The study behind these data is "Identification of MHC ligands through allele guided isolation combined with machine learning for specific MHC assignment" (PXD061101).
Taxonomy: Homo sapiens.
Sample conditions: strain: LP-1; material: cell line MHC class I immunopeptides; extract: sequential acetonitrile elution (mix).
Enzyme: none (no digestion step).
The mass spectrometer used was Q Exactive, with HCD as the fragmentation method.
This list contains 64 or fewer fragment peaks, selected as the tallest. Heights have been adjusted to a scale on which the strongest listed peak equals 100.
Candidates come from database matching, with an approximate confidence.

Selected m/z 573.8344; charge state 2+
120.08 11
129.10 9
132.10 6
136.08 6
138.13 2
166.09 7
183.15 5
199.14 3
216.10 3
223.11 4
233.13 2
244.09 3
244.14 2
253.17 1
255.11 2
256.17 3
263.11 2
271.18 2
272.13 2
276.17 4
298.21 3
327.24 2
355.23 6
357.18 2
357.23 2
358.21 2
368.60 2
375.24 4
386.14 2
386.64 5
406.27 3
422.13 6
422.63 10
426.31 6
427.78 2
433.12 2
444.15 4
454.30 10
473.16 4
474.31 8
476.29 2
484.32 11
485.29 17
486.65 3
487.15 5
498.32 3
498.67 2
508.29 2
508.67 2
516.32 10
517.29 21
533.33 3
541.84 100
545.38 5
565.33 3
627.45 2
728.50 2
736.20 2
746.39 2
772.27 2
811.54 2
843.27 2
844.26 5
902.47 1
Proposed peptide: DRM(ox)TLLLRL (90%)
Mods: oxidation on M3
Mass error: -4.2 ppm
Matched intensity: 40%
Backbone bonds with an ion: 6 of 8
Source protein: Centromere protein H (CENPH, Q9H3R5)
Location: 38-46
Species: Homo sapiens
Order not fixed by the main ion series: L7-R8
Peak annotations: prec-64(2+) = 541.84 | y8-64(2+) = 484.32 | y8(2+) = 516.32 | y1 = 132.10 | prec-17(2+) = 565.33 | y6 = 728.50 | b2-17 = 255.11 | a2 = 244.14 | y7-64 = 811.54 | y5 = 627.45 | b8(2+) = 508.29 | y2-17 = 271.18 | b6 = 746.39 | b2 = 272.13